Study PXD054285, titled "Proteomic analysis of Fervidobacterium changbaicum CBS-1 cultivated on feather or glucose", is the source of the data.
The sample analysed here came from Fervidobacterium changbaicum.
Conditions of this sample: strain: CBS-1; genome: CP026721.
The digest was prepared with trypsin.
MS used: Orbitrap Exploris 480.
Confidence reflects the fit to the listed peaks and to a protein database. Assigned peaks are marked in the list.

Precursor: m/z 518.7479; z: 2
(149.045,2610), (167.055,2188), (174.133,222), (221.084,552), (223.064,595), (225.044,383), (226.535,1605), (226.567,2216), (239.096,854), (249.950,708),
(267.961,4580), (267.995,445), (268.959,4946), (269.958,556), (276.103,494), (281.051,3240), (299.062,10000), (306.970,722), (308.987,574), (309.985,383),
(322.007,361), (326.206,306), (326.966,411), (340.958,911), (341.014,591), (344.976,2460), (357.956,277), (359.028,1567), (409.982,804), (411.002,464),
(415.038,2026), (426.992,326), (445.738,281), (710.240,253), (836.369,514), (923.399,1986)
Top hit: no reliable match
Measured neutral mass: 1035.481 Da